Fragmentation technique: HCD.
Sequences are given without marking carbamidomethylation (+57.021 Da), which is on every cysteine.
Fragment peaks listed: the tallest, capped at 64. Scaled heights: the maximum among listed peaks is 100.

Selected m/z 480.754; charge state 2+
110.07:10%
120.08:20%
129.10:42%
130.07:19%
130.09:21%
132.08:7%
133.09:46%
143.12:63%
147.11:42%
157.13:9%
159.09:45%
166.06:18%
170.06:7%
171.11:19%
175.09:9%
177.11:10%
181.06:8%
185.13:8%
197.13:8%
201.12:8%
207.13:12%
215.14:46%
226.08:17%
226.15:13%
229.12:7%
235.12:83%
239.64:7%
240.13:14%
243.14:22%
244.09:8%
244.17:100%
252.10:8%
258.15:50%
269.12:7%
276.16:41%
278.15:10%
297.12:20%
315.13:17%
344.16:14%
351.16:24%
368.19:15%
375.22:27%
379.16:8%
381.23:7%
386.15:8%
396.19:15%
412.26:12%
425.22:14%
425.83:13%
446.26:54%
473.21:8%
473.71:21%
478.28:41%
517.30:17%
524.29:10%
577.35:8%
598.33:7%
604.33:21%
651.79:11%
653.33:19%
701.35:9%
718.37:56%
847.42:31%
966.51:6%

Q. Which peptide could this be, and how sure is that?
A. IENSAAVQ[Deamidated]K
P(correct): 0.99
Other contenders: -

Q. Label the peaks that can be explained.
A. 718.37: y7 | 446.26: y4 | 258.15: y2-H2O | 215.14: a2 | 129.10: y1-H2O | 147.11: y1 | 276.16: y2 | 847.42: y8 | 375.22: y3 | 243.14: b2 | 604.33: y6 | 130.09: y1-NH3 | 517.30: y5 | 344.16: int NSAA | 701.35: y7-NH3

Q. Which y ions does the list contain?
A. y1, y2, y3, y4, y5, y6, y7 and y8.

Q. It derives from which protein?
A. Guanylate-binding protein 1 (GBP1, P32455), residues 322 to 330 (not unique: other genes encoding it, 1).

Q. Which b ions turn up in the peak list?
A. b2.